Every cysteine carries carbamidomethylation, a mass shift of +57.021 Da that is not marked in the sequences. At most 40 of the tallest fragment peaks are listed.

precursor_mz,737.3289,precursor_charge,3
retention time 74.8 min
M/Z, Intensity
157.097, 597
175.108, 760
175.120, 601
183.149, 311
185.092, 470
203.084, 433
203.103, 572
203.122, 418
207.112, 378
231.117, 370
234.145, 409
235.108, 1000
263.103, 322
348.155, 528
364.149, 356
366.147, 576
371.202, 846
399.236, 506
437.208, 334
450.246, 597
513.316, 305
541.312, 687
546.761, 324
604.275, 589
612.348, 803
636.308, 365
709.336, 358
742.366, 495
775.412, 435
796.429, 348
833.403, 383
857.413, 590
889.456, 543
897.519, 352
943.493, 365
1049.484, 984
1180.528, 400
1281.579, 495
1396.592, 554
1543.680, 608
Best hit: TTYAMVFDTMCNYAGLHSK - very strong, 99%
PTMs: only the fixed ones
Elemental formula: C96H144N24O30S3
Calculated monoisotopic mass: 2208.9642 Da
Intensity explained: 65%
Backbone bonds with an ion: 13 of 18
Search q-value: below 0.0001
Protein match: Transglutaminase-like domain-containing protein (DPMN_165243, A0A9D4EVQ6)
Species: Dreissena polymorpha
Measured neutral mass: 2208.965 Da
Order not fixed by the main ion series: Y3-A4, M5-V6, G15-L16, S18-K19
What each peak is:
ion	m/z
a(2)	175.11
b(2)-H2O	185.09
AM internal	203.08
b(2)	203.10
MV-CO internal	203.12
YA-CO internal	207.11
MV internal	231.12
y(2)	234.15
YA internal	235.11
FD internal	263.10
b(3)-H2O	348.16
FDT internal	364.15
YAM internal	366.15
y(3)	371.20
b(4)	437.21
y(5)	541.31
y(6)	612.35
y(7)	775.41
y(8)	889.46
y(9)	1049.48
y(10)	1180.53
y(11)	1281.58
y(12)	1396.59
y(13)	1543.68

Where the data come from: The sample was taken from Dreissena polymorpha. Protein digestion was performed with trypsin. The experiment used Q Exactive as its mass spectrometer.